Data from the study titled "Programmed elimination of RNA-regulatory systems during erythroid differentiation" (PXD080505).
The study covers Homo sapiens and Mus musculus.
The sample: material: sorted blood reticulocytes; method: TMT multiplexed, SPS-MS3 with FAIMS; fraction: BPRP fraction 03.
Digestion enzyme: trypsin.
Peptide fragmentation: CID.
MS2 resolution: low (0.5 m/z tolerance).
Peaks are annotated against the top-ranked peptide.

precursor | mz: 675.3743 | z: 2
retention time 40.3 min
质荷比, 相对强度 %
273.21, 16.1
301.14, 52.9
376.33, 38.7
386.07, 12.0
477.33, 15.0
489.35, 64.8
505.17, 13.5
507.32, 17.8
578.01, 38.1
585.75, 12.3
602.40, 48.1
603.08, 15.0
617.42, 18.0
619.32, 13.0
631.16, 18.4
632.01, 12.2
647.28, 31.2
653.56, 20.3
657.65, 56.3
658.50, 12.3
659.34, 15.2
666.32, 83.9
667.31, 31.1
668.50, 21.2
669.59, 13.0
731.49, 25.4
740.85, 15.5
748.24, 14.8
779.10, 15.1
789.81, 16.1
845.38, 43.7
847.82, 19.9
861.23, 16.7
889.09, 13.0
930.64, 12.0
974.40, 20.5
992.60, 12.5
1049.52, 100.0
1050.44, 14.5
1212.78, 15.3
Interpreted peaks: 376.33 y1 +K[TMT6plex], 489.35 y2 +L, 602.40 y3 +I, 731.49 y4 +E, 845.38 y5 +N, 992.60 y6 +F, 1049.52 y7 +G, 1212.78 y8 +Y, 301.14 b2 +HY, 505.17 b4 +GF, 619.32 b5 +N, 748.24 b6 +E, 861.23 b7 +I, 974.40 b8 +L, 273.21 a2, 666.32 prec-18^2, 1050.44 y7+i
Top hit: HYGFNEILK[TMT6plex]
Estimated confidence: 0.99
Mods: a TMT 6/10/11-plex tag on K9; Formula: C61[13C]4H97N14[15N]O16; Calculated mass: 1348.7342 Da; Precursor mass error: -0.1 ppm; Measured neutral mass: 1348.734 Da; Stretches of unproven order: none